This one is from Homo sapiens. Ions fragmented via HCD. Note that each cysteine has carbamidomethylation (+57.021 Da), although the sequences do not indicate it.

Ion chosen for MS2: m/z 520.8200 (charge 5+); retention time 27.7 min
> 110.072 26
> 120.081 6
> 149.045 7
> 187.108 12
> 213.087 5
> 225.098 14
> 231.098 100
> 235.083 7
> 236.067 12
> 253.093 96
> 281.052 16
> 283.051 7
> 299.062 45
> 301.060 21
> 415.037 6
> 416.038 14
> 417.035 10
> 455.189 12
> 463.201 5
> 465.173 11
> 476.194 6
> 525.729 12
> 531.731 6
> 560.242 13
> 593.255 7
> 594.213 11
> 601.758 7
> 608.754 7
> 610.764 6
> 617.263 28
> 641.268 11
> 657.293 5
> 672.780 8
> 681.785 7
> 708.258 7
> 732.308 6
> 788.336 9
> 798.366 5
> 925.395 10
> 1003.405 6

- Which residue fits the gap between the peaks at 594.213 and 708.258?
  The spacing of 114.045 matches asparagine (N), whose residue mass is 114.043.

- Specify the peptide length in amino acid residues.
  The peptide is 22 residues long.

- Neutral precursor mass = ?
  2599.064 Da, where the mass equals 5 times (m/z − 1.00728).

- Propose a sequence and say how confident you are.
  1. DHPDENKDVSTENGHHFWSHPD 99%

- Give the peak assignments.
  231.10 = y2, 455.19 = y4, 641.27 = y5, 788.34 = y6, 925.40 = y7, 463.20 = y7^2, 531.73 = y8^2, 560.24 = y9^2, 617.26 = y10^2, 681.79 = y11^2, 732.31 = y12^2, 253.09 = b2, 465.17 = b4, 594.21 = b5, 708.26 = b6, 476.19 = b8^2, 525.73 = b9^2, 213.09 = y2-H2O, 608.75 = y10-NH3^2, 672.78 = y11-H2O^2, 235.08 = b2-H2O, 610.76 = b11-H2O^2, 225.10 = a2, 187.11 = internal-VS, 110.07 = immonium H, 120.08 = immonium F

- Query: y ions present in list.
  y2, y4, y5, y6, y7, y8, y9, y10, y11 and y12.

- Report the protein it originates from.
  Sarcoplasmic reticulum histidine-rich calcium-binding protein (HRC, P23327), residues 66 to 87.